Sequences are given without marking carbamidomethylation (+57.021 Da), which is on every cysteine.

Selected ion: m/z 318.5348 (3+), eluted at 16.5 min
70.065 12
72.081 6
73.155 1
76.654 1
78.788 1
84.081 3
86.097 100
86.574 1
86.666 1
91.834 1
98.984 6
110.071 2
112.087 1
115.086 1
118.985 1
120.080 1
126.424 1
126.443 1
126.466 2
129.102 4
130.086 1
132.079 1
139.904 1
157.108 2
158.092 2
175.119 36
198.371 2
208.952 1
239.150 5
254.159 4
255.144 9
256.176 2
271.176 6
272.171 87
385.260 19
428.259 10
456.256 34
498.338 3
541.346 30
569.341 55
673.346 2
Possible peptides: {"VREALLPR": "very strong"}
PTMs: none; Elemental formula: C42H76N14O11; Calculated mass: 952.5818 Da; Error: +0.8 ppm; Share of listed intensity explained: 90%; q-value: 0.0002; From protein: DUF6604 domain-containing protein (SMACR_00693, A0A8S8ZWS8); Position in protein: 161-168; Protein's organism: Sordaria macrospora; Observed mass: 952.583 Da; Order taken from the database: V1-R2, E3-A4
Peaks accounted for:
Imm-P 70.065
Imm-V 72.081
Imm-L/I 86.097
Imm-R-NH3 112.087
b2-NH3^2+ 120.080
y1-H2O 157.108
y1-NH3 158.092
y1 175.119
b2-NH3 239.150
y2-H2O 254.159
y2-NH3 255.144
b2 256.176
y2 272.171
y3 385.260
a4 428.259
b4 456.256
y4 498.338
a5 541.346
b5 569.341

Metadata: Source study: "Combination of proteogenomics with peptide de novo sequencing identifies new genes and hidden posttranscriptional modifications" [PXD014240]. Organism(s): Sordaria macrospora. Experimental condition: strain: R19027 (wild type); genotype: wild type; genome: PRJNA391581; material: mycelium; time: 7 days; medium: BMM liquid medium; method: trypsin digestion, pH 8. The protein sample was treated with trypsin for digestion.